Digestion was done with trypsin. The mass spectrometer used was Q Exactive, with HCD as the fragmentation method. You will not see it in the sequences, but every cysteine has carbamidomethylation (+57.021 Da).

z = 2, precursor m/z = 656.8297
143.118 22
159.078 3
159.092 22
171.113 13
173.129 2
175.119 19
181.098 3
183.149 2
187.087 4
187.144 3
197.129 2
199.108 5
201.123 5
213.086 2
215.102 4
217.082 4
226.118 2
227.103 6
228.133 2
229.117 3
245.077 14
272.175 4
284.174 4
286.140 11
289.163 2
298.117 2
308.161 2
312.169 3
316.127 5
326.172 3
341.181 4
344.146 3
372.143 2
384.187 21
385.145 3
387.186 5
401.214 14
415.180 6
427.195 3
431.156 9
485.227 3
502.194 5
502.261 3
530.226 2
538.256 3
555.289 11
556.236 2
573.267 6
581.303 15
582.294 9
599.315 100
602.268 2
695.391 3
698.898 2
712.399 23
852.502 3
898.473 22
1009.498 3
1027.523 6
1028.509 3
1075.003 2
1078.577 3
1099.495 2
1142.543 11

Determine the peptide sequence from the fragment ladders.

Precursor m/z = 656.8297, charge = 2+, neutral mass = 1311.645 Da.

The y ladder begins at 19.018 (water plus a proton) and is read from the C-terminus:
y1 175.119: +156.101 = R
y3 401.214: +226.095 = possibly E + P
y4 502.261: +101.047 = T
y5 599.315: +97.054 = P
y6 712.399: +113.084 = L/I
y7 898.473: +186.074 = W
y8 1027.523: +129.050 = E
y9 1142.543: +115.020 = D
Intact peptide (MH+) less the final y ion: 170.11 = possibly A + V, or G + L/I

b series (read from the N-terminus; start 1.007, a proton):
b2 171.113: +170.106 = possibly A + V, or G + L/I
b3 286.140: +115.027 = D
b4 415.180: +129.040 = E
b ion 1009.498: +594.318 = residues left unassigned
MH+ minus water minus the last b ion: 285.14 = possibly E + R, or V + W

Given the precursor mass, the b ion at 1009.498 and the y ion at 401.214 break bonds that are 97.05 apart: P
Given the precursor mass, the b ion at 1009.498 and the y ion at 175.119 break bonds that are 129.04 apart: E

Putting the steps together: <170.106>DEWLPTPER. This is not a full sequence. L stands for leucine or isoleucine, which have the same mass.

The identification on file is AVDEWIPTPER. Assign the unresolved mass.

170.106 = AV (calculated 170.106)
Peptide mass: 1311.646 Da (calculated).

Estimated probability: 0.99
Identified fragments:
143.118  a2
159.092  imm W
171.113  b2
175.119  y1
181.098  PT-H2O internal
199.108  PT internal
215.102  VD internal
217.082  DE-CO internal
227.103  PE internal
245.077  DE internal
286.140  b3
298.117  EW-H2O internal
316.127  EW internal
344.146  VDE internal
384.187  y3-NH3
387.186  a4
401.214  y3
415.180  b4
431.156  DEW internal
502.261  y4
530.226  VDEW internal
581.303  y5-H2O
582.294  y5-NH3
599.315  y5
712.399  y6
898.473  y7
1009.498  b9
1027.523  y8
1142.543  y9